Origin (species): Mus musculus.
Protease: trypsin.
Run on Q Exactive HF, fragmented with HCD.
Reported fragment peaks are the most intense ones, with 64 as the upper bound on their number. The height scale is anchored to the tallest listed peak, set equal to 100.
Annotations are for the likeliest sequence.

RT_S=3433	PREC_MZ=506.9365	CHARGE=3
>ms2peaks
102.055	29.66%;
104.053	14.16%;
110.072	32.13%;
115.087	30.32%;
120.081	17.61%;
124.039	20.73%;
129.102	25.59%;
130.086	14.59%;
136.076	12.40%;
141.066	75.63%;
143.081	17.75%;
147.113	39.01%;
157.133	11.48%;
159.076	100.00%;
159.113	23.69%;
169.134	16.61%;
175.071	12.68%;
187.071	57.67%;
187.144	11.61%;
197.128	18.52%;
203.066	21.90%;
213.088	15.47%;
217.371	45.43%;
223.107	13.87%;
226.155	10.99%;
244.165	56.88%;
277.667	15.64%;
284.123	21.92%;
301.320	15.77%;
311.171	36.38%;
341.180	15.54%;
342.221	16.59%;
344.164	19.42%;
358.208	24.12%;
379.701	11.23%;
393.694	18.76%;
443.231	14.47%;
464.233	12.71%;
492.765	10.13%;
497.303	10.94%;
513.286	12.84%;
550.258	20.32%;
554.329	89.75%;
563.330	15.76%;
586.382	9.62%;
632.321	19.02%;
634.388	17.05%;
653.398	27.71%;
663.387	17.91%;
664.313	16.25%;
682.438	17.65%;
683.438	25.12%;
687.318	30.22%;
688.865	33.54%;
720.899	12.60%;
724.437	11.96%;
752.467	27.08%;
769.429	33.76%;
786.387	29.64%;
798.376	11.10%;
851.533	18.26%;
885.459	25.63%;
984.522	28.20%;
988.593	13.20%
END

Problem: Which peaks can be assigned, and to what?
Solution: y_1 +K 147.113; y_4 +STE 464.233; y_6 +AE 664.313; y_12(2+) 632.321; y_13(2+) +L 688.865; b_2 +AA 143.081; b_7 653.398; b_8 +A 724.437; y_1-18 129.102; y_1-17 130.086; a_2 115.087; Imm-E 102.055; Imm-M 104.053

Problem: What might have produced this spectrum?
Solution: AALGRALAMAESTEK
Estimated probability: 0.99
Probably mixed in: GEDSVPDTVHHVVVPVNPK, 4+, precursor 507.02. Ions: b_2 187.071; y_2 244.165; y_3 358.208; y_5 554.329; y_7 752.467; y_8 851.533; y_9 988.593